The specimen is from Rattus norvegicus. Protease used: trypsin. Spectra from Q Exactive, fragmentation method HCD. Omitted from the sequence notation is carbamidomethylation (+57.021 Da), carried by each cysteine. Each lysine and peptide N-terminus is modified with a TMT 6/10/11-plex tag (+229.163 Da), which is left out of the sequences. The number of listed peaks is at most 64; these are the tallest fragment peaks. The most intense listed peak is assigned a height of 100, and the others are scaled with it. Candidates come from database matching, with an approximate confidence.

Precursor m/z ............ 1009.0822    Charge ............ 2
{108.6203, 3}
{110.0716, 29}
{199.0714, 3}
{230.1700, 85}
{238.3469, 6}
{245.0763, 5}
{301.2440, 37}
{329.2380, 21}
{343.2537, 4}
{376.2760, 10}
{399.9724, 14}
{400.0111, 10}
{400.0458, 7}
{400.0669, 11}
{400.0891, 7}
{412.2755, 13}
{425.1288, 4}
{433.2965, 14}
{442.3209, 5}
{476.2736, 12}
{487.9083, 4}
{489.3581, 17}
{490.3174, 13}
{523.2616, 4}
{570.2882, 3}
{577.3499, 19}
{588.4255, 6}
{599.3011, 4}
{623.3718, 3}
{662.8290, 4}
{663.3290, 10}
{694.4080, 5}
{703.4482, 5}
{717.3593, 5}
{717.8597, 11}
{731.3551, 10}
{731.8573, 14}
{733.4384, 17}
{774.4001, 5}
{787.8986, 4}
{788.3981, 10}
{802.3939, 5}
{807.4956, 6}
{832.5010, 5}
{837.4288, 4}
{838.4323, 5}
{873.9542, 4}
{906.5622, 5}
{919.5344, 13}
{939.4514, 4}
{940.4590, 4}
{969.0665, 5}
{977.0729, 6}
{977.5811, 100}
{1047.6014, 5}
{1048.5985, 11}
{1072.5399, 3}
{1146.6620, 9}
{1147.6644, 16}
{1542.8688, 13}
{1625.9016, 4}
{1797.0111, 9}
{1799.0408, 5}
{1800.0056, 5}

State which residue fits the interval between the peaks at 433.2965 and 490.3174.
The residue matching the gap of 57.0209 is glycine (G), residue mass 57.0215.

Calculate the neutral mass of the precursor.
From (m/z − 1.00728) × 2 we get 2016.150 Da.

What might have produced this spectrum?
#1 VM(ox)PNAIVQSVGVSGGK (high, 99%)

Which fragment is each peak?
y1+ = 376.2760, y2+ = 433.2965, y3+ = 490.3174, y4+ = 577.3499, y6+ = 733.4384, y7+ = 832.5010, y8+ = 919.5344, y9+ = 1047.6014, y10+ = 1146.6620, b1+ = 329.2380, b2+ = 476.2736, b2-CH4SO+ = 412.2755, b4-CH4SO+ = 623.3718, b5-CH4SO+ = 694.4080, b6-CH4SO+ = 807.4956, b7-CH4SO+ = 906.5622, a1+ = 301.2440, p-CH4SO++ = 977.0729, intact tag = 230.1700